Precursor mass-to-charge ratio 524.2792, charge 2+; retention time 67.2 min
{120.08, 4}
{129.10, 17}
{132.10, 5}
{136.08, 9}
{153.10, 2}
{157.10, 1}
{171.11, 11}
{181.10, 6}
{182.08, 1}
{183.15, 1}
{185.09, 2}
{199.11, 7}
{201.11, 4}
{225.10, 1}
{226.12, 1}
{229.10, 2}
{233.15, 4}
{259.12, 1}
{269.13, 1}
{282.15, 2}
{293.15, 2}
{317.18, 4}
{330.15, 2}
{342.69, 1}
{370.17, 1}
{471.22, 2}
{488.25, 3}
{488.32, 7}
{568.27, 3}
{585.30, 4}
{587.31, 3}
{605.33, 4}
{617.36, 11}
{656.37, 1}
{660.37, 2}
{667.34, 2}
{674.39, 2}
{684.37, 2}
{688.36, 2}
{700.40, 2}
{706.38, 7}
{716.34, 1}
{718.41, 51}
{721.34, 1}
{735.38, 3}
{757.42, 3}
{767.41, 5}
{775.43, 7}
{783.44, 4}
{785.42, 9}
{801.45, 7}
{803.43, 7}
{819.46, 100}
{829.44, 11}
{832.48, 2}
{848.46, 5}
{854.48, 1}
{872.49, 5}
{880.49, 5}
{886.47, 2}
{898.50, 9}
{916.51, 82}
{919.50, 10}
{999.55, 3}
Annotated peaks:
- y1 +L, 132.10
- y2 +T, 233.15
- y4 +RV, 488.32
- y5 +E, 617.36
- y6 +T, 718.41
- y7 +T, 819.46
- y8 +P, 916.51
- b2 +MP, 229.10
- b3 +T, 330.15
- b6 +TER, 716.34
- y6-H2O, 700.40
- y7-H2O, 801.45
- y8-H2O, 898.50
- a2, 201.11
- internal PT-CO, 171.11
- internal PT-H2O, 181.10
- internal PT, 199.11
- internal TTER, 488.25
- internal PTTER, 585.30
- internal PTTERV, 684.37
Peptide call: MPTTERVTL
Est. probability: 0.99
Chemical formula: C44H78N12O15S
Calculated mass: 1046.5430 Da
Error: +0.8 ppm
Cleavages seen: 8 of 8
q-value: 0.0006
Protein match: Caspase-1 (CASP1, P29466)
Position in protein: 386-394
Species: Homo sapiens

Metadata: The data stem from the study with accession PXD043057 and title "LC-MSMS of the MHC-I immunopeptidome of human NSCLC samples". The sample was prepared from Homo sapiens. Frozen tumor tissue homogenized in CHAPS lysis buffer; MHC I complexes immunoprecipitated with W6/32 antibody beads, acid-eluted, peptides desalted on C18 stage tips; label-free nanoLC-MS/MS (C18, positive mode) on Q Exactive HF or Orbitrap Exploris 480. No enzymatic digestion preceded the measurement of these peptides.